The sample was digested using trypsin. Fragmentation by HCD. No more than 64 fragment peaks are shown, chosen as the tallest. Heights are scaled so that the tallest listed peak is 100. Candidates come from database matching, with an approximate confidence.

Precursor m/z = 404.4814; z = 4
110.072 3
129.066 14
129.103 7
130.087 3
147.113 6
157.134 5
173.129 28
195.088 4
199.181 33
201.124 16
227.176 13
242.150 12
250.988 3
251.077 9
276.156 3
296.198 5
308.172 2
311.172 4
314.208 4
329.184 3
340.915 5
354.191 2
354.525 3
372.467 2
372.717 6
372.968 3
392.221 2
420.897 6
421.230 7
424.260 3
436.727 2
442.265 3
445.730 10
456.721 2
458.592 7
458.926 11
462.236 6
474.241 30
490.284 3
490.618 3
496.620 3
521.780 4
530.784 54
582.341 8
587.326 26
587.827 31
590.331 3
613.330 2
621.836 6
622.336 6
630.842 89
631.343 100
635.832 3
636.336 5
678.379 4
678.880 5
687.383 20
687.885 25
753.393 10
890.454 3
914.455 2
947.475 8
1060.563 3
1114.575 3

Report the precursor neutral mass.
Subtract 1.00728 from the m/z and multiply the result by 4: 1613.896 Da.

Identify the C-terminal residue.
That is lysine (K).

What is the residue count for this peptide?
A total of 14 residues.

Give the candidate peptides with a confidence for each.
GAILSLLGHYKWEK (99%)

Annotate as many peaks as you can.
| m/z | ion |
|---|---|
| 147.113 | y1 |
| 276.156 | y2 |
| 462.236 | y3 |
| 590.331 | y4 |
| 753.393 | y5 |
| 890.454 | y6 |
| 445.730 | y6(2+) |
| 947.475 | y7 |
| 474.241 | y7(2+) |
| 1060.563 | y8 |
| 530.784 | y8(2+) |
| 354.191 | y8(3+) |
| 587.326 | y9(2+) |
| 630.842 | y10(2+) |
| 420.897 | y10(3+) |
| 687.383 | y11(2+) |
| 458.592 | y11(3+) |
| 372.467 | y12(4+) |
| 129.066 | b2 |
| 242.150 | b3 |
| 442.265 | b5 |
| 129.103 | y1-H2O |
| 130.087 | y1-NH3 |
| 436.727 | y6-H2O(2+) |
| 521.780 | y8-H2O(2+) |
| 621.836 | y10-H2O(2+) |
| 678.379 | y11-H2O(2+) |
| 424.260 | b5-H2O |
| 173.129 | int. LS-CO |
| 195.088 | int. GH |
| 199.181 | int. IL-CO |
| 201.124 | int. LS |
| 227.176 | int. IL |
| 296.198 | int. ILS-H2O |
| 308.172 | int. LGH |
| 314.208 | int. ILS |
| 110.072 | immonium H |
| 354.525 | y8(3+) 13C |
| 421.230 | y10(3+) 13C |
| 458.926 | y11(3+) 13C |
| 587.827 | y9(2+) 13C |
| 622.336 | y10-H2O(2+) 13C |
| 631.343 | y10(2+) 13C |
| 678.880 | y11-H2O(2+) 13C |
| 687.885 | y11(2+) 13C |